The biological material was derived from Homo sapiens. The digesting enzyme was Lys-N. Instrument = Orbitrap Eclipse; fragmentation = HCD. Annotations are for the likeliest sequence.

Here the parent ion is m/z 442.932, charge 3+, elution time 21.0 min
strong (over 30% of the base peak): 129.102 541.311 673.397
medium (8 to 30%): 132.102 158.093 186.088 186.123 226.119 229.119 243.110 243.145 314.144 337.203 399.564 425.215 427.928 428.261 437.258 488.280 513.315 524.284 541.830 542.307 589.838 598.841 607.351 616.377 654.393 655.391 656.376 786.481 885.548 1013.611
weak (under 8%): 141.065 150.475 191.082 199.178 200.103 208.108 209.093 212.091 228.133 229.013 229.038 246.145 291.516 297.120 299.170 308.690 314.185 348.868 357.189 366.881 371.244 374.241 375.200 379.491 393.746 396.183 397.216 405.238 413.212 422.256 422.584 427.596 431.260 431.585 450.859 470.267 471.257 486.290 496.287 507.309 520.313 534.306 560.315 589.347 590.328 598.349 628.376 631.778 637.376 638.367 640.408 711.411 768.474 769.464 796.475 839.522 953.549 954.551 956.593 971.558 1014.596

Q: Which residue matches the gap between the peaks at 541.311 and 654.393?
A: It works out to 113.082, which fits leucine or isoleucine (L/I) (residue mass 113.084).

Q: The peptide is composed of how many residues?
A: 14 residues.

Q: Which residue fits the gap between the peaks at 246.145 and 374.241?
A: Delta = 128.096; match: lysine (K) (residue mass 128.095).

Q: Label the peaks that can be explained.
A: 132.102 [y1]; 246.145 [y2]; 374.241 [y3]; 431.260 [y4]; 488.280 [y5]; 616.377 [y6]; 308.690 [y6++]; 673.397 [y7]; 337.203 [y7++]; 786.481 [y8]; 393.746 [y8++]; 885.548 [y9]; 956.593 [y10]; 1013.611 [y11]; 507.309 [y11++]; 243.145 [b2]; 314.185 [b3]; 541.311 [b6]; 654.393 [b7]; 711.411 [b8]; 839.522 [b9]; 953.549 [b11]; 598.349 [b13++]; 228.133 [y2-H2O]; 229.119 [y2-NH3]; 471.257 [y5-NH3]; 656.376 [y7-NH3]; 769.464 [y8-NH3]; 534.306 [y12-NH3++]; 226.119 [b2-NH3]; 425.215 [b5-NH3]; 524.284 [b6-NH3]; 637.376 [b7-NH3]; 589.347 [b13-H2O++]; 589.838 [b13-NH3++]; 513.315 [a6]; 437.258 [p-NH3+++]; 158.093 [internal NA-CO]; 186.088 [internal NA]; 186.123 [internal GK]; 200.103 [internal AGA]; 243.110 [internal NAG]; 299.170 [internal AGAV]; 314.144 [internal NAGA]; 357.189 [internal GGKN]; 954.551 [b11 iso1]

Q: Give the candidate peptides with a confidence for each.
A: KNAGAVIGKGGKNI (very high)

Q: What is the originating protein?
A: Heterogeneous nuclear ribonucleoprotein K (HNRNPK, P61978), residues 52 to 65.